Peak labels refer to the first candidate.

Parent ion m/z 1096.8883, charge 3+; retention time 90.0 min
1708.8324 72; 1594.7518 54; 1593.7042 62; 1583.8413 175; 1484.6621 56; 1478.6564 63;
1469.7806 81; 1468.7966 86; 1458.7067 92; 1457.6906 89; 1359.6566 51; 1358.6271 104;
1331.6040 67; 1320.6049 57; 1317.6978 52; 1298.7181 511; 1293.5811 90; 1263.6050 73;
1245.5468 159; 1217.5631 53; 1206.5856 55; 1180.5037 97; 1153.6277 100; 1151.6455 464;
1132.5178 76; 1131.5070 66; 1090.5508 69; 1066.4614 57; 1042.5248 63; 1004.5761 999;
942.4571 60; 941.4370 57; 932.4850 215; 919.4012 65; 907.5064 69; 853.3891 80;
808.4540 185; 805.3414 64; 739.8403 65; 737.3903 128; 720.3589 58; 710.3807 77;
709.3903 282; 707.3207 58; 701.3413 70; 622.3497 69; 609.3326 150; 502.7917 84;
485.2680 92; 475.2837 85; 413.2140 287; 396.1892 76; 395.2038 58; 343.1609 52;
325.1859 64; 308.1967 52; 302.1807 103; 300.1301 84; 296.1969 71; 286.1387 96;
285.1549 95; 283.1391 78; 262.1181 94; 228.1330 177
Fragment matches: 475.2837 = y5, 622.3497 = y6, 709.3903 = y7, 808.4540 = y8, 1004.5761 = y10, 502.7917 = y10++, 1151.6455 = y11, 1298.7181 = y12, 1468.7966 = y14, 1583.8413 = y15, 228.1330 = b2, 285.1549 = b3, 413.2140 = b4, 609.3326 = b6, 737.3903 = b7, 941.4370 = b9, 1217.5631 = b11, 1331.6040 = b12, 1478.6564 = b13, 395.2038 = b4-H2O, 396.1892 = b4-NH3, 720.3589 = b7-NH3, 262.1181 = internal NF, 283.1391 = internal GQP, 286.1387 = internal IDG, 296.1969 = internal PVV, 300.1301 = internal NGQ, 325.1859 = internal QPV, 343.1609 = internal NID
Candidates:
#1 INGQPVQGM[+15.9949]FENFNIDGLFFPVVSFSAGIK - 99%
Elemental formula: C153H226N36O43S | Precursor error: +3.2 ppm | Matched intensity: 63% | Bond coverage: 18 of 29 | Protein's organism: Rattus norvegicus

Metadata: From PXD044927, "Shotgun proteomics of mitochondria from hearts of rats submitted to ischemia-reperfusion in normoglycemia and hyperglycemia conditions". Derived from Rattus norvegicus. Study of how hyperglycemia affects heart sensitivity to ischemia-reperfusion. Isolated rat hearts were perfused ex vivo with normoglycemic or hyperglycemic Krebs-Henseleit buffer and submitted to ischemia-reperfusion, and cardiac mitochondria were analysed by label-free shotgun proteomics. Sample details: material: cardiac mitochondria; treatment: ex vivo ischemia-reperfusion; medium: hyperglycemic Krebs-Henseleit buffer. Digested with trypsin. The instrument used was Q Exactive HF.